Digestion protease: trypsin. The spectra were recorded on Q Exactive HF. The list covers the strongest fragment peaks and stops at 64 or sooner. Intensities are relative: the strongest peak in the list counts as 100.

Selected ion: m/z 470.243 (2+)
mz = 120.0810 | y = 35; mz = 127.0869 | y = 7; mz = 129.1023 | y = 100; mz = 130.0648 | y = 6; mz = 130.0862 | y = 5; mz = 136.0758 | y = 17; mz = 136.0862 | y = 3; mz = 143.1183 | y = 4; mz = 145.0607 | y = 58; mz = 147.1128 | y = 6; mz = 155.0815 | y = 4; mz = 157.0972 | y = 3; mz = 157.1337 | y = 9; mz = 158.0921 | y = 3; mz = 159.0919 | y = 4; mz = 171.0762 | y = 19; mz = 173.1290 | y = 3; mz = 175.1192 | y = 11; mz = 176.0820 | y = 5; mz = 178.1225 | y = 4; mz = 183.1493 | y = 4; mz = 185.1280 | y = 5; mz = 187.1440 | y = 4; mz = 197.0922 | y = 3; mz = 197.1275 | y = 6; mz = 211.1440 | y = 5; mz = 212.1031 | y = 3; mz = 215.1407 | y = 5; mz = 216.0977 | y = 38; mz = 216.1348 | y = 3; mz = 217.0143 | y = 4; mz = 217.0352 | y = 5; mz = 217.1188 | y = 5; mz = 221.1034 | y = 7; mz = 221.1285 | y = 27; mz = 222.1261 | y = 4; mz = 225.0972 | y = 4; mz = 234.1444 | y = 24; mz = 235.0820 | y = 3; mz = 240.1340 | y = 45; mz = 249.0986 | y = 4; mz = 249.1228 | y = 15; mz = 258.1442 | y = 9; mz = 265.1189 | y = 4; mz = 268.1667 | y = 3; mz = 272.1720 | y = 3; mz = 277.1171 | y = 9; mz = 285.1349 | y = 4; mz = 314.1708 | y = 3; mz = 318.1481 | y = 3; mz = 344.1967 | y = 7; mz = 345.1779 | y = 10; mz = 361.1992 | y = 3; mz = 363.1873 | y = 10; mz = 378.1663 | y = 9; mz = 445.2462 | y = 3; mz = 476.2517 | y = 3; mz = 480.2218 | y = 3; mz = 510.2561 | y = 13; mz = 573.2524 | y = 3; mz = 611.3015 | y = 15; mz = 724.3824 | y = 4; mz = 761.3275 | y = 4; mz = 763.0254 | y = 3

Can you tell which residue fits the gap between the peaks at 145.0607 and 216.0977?
The interval measures 71.0370 and matches alanine (A), residue mass 71.0371.

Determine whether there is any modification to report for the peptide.
No modification to report.

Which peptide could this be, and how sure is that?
{"SGALTFEKS": "high, 99%"}

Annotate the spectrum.
120.0810 is imm F, 145.0607 is b2, 216.0977 is b3, 216.1348 is y2-H2O, 217.1188 is y2-NH3, 234.1444 is y2, 345.1779 is y3-H2O, 363.1873 is y3, 378.1663 is int(TFE), 510.2561 is y4, 611.3015 is y5, 724.3824 is y6

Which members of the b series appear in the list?
b2 and b3.